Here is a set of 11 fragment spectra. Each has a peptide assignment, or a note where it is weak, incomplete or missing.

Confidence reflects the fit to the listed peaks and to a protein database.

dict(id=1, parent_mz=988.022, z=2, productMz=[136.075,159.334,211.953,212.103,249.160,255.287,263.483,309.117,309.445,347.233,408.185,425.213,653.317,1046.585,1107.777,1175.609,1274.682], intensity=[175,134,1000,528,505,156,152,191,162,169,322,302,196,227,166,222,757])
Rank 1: unknown
Precursor neutral mass: 1974.029 Da

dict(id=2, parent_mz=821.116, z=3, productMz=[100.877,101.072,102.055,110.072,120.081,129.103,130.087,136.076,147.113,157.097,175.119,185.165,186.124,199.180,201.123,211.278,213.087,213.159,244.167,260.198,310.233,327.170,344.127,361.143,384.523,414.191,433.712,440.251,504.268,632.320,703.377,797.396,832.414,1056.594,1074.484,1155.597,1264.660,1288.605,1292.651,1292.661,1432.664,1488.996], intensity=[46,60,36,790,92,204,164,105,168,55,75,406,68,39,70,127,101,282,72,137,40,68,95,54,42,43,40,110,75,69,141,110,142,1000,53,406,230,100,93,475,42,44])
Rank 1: IVVNN[Deamidated]REISEHIPSAALIEDIK
Confidence: tentative, 50%
Competing matches: IVVN[Deamidated]NREISEHIPSAALIEDIK, doubtful, 35%
Organism: Bacillus subtilis; Precursor neutral mass: 2460.326 Da
Identified fragments, taking the likeliest candidate:
y1	147.113
y2	260.198
y4	504.268
y10	1056.594
b2	213.159
b10	1155.597
b11	1292.661
b12(2+)	703.377
y1-H2O	129.103
y1-NH3	130.087
a2	185.165
a11	1264.660
internal IS	201.123
internal PSAAL	440.251
immonium E	102.055
immonium H	110.072

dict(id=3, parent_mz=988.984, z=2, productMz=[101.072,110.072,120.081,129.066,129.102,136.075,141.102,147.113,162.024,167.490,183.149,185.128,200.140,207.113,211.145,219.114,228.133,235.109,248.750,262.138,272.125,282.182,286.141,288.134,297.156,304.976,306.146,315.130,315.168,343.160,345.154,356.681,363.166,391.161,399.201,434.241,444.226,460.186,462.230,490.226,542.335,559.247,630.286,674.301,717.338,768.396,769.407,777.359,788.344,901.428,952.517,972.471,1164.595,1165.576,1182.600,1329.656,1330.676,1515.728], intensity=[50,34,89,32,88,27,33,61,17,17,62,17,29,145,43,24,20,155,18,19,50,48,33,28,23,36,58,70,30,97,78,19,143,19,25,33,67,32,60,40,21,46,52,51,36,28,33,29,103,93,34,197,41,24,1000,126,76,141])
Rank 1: SFAGVDAFPIALNTN[Ammonia-loss]DVDK
Confidence: leaning, 65%
Competing matches: SFAGVDAFPIALN[Ammonia-loss]TNDVDK, doubtful, 5%
Precursor neutral mass: 1975.953 Da
Identified fragments, taking the likeliest candidate:
y1	147.113
y2	262.138
y6	674.301
y7	788.344
y8	901.428
y9	972.471
y11	1182.600
y12	1329.656
y14	1515.728
b2	235.109
b3	306.146
b4	363.166
b5	462.230
y1-H2O	129.102
y11-H2O	1164.595
y11-NH3	1165.576
b3-H2O	288.134
b4-H2O	345.154
b5-H2O	444.226
b6-H2O	559.247
b7-H2O	630.286
b8-H2O	777.359
a2	207.113
a5	434.241
internal AG-CO	101.072
internal AG	129.066
internal PI-CO	183.149
internal IA	185.128
internal LN-CO	200.140
internal PI	211.145
internal FA	219.114
internal LN	228.133
internal GVD	272.125
internal PIA	282.182
internal VDA	286.141
internal AGVD	343.160
immonium F	120.081

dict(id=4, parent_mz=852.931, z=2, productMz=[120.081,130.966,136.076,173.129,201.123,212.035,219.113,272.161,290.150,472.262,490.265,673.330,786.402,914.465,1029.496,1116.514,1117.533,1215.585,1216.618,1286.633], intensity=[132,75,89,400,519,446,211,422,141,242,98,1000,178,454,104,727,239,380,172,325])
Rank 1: TVAFAVSDGALPSNE[Methyl]GR
Confidence: leaning, 80%
Competing matches: TVAFAVSDGALPSNEGR[Methyl], doubtful, 5%
Organism: Bacillus subtilis; Precursor neutral mass: 1703.847 Da
Identified fragments, taking the likeliest candidate:
y6	673.330
y7	786.402
y9	914.465
y10	1029.496
y11	1116.514
y12	1215.585
y13	1286.633
b2	201.123
b3	272.161
b5	490.265
b13	1216.618
b5-H2O	472.262
a2	173.129
internal AF	219.113
internal AFA	290.150
immonium F	120.081

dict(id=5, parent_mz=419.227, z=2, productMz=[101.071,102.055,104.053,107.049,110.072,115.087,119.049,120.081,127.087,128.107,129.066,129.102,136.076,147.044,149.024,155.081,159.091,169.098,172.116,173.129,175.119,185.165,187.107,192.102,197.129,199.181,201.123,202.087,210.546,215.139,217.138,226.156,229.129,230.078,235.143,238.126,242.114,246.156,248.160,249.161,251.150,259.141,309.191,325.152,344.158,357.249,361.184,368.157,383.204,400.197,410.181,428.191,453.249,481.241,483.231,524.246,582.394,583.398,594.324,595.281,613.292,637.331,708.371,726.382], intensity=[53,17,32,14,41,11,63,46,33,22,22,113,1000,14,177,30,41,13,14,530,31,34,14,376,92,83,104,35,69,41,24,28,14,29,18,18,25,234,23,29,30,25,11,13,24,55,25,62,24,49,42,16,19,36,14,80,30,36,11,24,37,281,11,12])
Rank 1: TVLYDGR[Methyl]
Confidence: tentative, 60%
Precursor neutral mass: 836.439 Da
Identified fragments:
y2	246.156
y3	361.184
y4	524.246
y5	637.331
b2	201.123
y2-NH3	229.129
y3-NH3	344.158
a2	173.129
immonium Y	136.076

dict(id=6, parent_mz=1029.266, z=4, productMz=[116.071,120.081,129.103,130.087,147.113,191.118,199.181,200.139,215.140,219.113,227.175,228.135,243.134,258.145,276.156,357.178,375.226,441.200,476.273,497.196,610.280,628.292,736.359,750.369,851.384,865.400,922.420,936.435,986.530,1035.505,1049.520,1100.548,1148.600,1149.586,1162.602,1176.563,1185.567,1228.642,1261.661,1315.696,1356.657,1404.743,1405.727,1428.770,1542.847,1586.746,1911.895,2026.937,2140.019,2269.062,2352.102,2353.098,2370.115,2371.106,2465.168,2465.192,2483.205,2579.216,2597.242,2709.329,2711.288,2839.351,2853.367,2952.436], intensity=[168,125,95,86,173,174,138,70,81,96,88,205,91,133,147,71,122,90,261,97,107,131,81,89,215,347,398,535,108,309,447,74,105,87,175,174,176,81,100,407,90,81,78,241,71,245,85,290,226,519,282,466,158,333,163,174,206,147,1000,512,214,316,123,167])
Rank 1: AFSDDNITHVSGKVDPIDDIETINLELILADME[Methyl]TVEK
Confidence: leaning, 80%
Precursor neutral mass: 4113.035 Da
Identified fragments:
y1	147.113
y2	276.156
y3	375.226
y4	476.273
y6	750.369
y7	865.400
y8	936.435
y9	1049.520
y10	1162.602
y12	1404.743
b2	219.113
b14(2+)	736.359
b15	1586.746
b18	1911.895
b19	2026.937
b20	2140.019
b21	2269.062
b22	2370.115
b22(2+)	1185.567
b23	2483.205
b24	2597.242
b26	2839.351
b27	2952.436
y1-H2O	129.103
y1-NH3	130.087
y2-H2O	258.145
b22-H2O	2352.102
b22-NH3	2353.098
b22-H2O(2+)	1176.563
b23-H2O	2465.192
b24-H2O	2579.216
a2	191.118
internal LI-CO	199.181
internal NI-CO	200.139
internal IT	215.140
internal LI	227.175
internal NI	228.135
internal IE	243.134
internal NLE	357.178
internal DPID	441.200
immonium F	120.081
b22 isotope	2371.106

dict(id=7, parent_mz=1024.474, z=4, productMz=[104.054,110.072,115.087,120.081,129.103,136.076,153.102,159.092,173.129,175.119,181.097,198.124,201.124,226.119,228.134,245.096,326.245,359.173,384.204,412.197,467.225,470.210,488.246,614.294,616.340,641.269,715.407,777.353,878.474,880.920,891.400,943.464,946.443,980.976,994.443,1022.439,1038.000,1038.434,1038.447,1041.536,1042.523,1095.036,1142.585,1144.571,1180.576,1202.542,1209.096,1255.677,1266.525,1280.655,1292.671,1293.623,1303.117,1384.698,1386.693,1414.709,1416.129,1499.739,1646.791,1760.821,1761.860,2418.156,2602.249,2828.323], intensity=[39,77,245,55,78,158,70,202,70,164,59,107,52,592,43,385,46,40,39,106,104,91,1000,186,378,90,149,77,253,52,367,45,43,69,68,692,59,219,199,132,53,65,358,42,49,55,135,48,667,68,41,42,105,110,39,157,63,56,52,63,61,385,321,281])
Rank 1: SLEHFYNMPM[Oxidation]PQWGGDLNSLNFDEITYYVKPSER selected as M+1
Confidence: tentative, 55%
Competing matches: SLEHFYNM[Oxidation]PMPQWGGDLNSLNFDEITYYVKPSER selected as M+1, tentative, 40%
Organism: Bacillus subtilis; Precursor neutral mass: 4093.867 Da (M+1 peak)
Identified fragments, taking the likeliest candidate:
y1	175.119
y4	488.246
y5	616.340
y6	715.407
y7	878.474
y8	1041.536
y9	1142.585
y10	1255.677
y11	1384.698
y12	1499.739
y13	1646.791
y14	1760.821
y14(2+)	880.920
y16(2+)	980.976
y17(2+)	1038.000
y20(2+)	1180.576
y21(2+)	1209.096
y24	2828.323
y24(3+)	943.464
b2	201.124
b4	467.225
b5	614.294
b6	777.353
b7	891.400
b8	1022.439
b10	1266.525
y22-NH3(2+)	1293.623
a2	173.129
a8	994.443
internal PQ-CO	198.124
internal PQ	226.119
internal LN	228.134
internal PM[Oxidation]	245.096
internal PQW	412.197
internal PM[Oxidation]PQ	470.210
internal PQWGGD	641.269
immonium M	104.054
immonium H	110.072
immonium F	120.081
immonium Y	136.076
immonium W	159.092

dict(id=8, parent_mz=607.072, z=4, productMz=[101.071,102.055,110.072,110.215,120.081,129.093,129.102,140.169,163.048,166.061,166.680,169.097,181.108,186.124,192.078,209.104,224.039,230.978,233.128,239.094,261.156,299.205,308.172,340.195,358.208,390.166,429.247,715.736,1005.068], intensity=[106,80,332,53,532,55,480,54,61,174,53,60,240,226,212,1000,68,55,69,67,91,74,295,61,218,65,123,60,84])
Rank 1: AHVLGKPYEIIFSEFQHAPNK
Confidence: fairly confident, 90%
Cleavages seen: 5 of 20; Organism: Bacillus subtilis; Precursor neutral mass: 2424.259 Da
Identified fragments:
y2	261.156
y3	358.208
y4	429.247
b2	209.104
b3	308.172
y1-H2O	129.102
y3-H2O	340.195
a2	181.108
internal AP	169.097
internal GK	186.124
internal PYE	390.166
immonium Q	101.071
immonium E	102.055
immonium H	110.072
immonium F	120.081

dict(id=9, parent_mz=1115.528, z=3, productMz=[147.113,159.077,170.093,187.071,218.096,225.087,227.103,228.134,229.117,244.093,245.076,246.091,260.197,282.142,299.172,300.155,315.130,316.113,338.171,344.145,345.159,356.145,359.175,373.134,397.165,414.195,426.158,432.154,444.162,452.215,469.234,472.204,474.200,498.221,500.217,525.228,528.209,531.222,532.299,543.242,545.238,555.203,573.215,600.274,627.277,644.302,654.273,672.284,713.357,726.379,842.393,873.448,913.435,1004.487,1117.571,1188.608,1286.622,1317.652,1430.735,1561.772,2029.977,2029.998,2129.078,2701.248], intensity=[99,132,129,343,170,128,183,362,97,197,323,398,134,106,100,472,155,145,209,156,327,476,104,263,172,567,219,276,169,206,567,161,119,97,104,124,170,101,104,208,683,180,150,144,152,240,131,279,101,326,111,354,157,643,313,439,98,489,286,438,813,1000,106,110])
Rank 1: DAINMVEAGADEVPEEIMLEAIMFGHE[Methyl]EIK
Confidence: tentative, 45%
Competing matches: DAINMVEAGADEVPEEIMLEAIMFGHEE[Methyl]IK, tentative, 45%
Organism: Bacillus subtilis; Precursor neutral mass: 3343.562 Da
Identified fragments, taking the likeliest candidate:
y1	147.113
y2	260.197
y4	532.299
y6	726.379
y7	873.448
y8	1004.487
y9	1117.571
y10	1188.608
y11	1317.652
y12	1430.735
y13	1561.772
y17	2029.998
y18	2129.078
y23(2+)	1286.622
b2	187.071
b3	300.155
b4	414.195
b5	545.238
b6	644.302
b3-H2O	282.142
b5-NH3	528.209
b6-NH3	627.277
a2	159.077
internal NM-CO	218.096
internal PE	227.103
internal IN	228.134
internal VE	229.117
internal GAD	244.093
internal DE	245.076
internal NM	246.091
internal AIN	299.172
internal AGAD	315.130
internal ADE	316.113
internal DEV	344.145
internal NMV	345.159
internal PEE	356.145
internal INM	359.175
internal GADE	373.134
internal NMVE	474.200
internal PEEIM	600.274
internal PEEIML	713.357

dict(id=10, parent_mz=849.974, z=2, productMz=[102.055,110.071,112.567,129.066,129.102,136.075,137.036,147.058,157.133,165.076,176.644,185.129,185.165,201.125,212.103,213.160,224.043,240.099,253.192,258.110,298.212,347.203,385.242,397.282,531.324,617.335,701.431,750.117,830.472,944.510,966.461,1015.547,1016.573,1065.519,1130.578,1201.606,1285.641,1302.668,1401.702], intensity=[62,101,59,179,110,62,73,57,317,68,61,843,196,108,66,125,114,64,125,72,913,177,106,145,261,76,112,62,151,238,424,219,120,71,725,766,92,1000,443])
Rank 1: ALIVTADANEAVALSAR[Methyl]
Confidence: fairly confident, 85%
Cleavages seen: 11 of 16; Organism: Bacillus subtilis; Precursor neutral mass: 1697.933 Da
Identified fragments:
y3	347.203
y5	531.324
y7	701.431
y8	830.472
y9	944.510
y10	1015.547
y11	1130.578
y12	1201.606
y13	1302.668
b2	185.129
b3	298.212
b4	397.282
y13-NH3	1285.641
a2	157.133
internal IV-CO	185.165
internal VT	201.125
internal IV	213.160
internal ADA	258.110
internal IVTA	385.242
immonium E	102.055

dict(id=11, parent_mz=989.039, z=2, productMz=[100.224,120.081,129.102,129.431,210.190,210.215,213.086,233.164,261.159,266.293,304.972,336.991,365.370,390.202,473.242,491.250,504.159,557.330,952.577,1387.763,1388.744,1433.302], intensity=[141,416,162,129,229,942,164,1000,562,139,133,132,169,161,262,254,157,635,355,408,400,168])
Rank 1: FIETVGTYNPVAKPAE[Methyl]VK
Confidence: doubtful, 35%
Precursor neutral mass: 1976.063 Da
Identified fragments:
y5	557.330
y9	952.577
y13	1387.763
b2	261.159
b3	390.202
b4	491.250
y1-H2O	129.102
b4-H2O	473.242
a2	233.164
immonium F	120.081

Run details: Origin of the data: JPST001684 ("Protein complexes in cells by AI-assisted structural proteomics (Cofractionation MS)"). The sample was prepared from Bacillus subtilis subsp. subtilis str. 168. The enzyme used for digestion was trypsin. These spectra were measured on Q Exactive.